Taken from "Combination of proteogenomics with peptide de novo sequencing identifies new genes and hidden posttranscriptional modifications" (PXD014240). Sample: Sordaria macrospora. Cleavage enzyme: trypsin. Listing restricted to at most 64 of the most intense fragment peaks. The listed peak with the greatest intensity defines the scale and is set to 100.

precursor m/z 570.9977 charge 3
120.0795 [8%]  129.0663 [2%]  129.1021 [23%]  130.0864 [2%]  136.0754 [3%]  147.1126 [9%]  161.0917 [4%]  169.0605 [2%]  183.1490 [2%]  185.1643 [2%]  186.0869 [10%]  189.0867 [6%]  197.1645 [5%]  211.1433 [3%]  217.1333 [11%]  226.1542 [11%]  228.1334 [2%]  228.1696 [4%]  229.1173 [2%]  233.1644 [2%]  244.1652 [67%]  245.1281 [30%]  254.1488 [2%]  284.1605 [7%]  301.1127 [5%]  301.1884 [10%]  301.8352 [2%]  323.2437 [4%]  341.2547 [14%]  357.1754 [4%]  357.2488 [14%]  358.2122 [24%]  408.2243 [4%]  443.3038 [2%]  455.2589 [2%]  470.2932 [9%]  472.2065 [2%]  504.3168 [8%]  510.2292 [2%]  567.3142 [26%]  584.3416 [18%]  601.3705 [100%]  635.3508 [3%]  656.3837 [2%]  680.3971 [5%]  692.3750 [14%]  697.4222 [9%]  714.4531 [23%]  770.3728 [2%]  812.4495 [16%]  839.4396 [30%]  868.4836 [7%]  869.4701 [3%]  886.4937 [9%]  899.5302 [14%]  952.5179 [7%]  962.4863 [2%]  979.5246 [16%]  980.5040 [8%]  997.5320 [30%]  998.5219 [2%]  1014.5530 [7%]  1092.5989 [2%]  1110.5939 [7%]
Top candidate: KVIENLDGQLPFLPK - confident, 99%
Elemental formula: C80H131N19O22
Precursor mass error: -0.2 ppm
Intensity explained: 81%
Backbone bonds with an ion: 13 of 14
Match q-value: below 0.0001
Protein match: Mannose-6-phosphate isomerase (SMACR_09165, A0A8S8ZWY9)
Position in protein: 86-100
Organism: Sordaria macrospora
Neutral mass: 1709.971 Da
Stretches of unproven order: K1-V2
Matched peaks: imm(F) = 120.0795; y1-H2O = 129.1021; y1-NH3 = 130.0864; y1 = 147.1126; internal GQ = 186.0869; b2-NH3 = 211.1433; internal PF-CO = 217.1333; y2-H2O = 226.1542; internal NL = 228.1334; b2 = 228.1696; internal LD = 229.1173; y2 = 244.1652; internal PF = 245.1281; b5-NH3(2+) = 284.1605; internal DGQ = 301.1127; y5(2+) = 301.1884; b3-H2O = 323.2437; b3 = 341.2547; internal IEN = 357.1754; y3 = 357.2488; internal LPF = 358.2122; b4 = 470.2932; internal ENLD = 472.2065; y4 = 504.3168; b5-NH3 = 567.3142; b5 = 584.3416; y5 = 601.3705; b6-NH3 = 680.3971; b6 = 697.4222; y6 = 714.4531; b7 = 812.4495; b8 = 869.4701; y8 = 899.5302; b9-H2O = 979.5246; b9-NH3 = 980.5040; b9 = 997.5320; y9 = 1014.5530; b10-H2O = 1092.5989
Further peaks fit a co-eluting peptide: TSIFGNLGFGK, charge 2, m/z 570.81; its peaks: b2 = 189.0867; y4 = 408.2243; y6 = 635.3508; y7 = 692.3750; y8 = 839.4396; y9 = 952.5179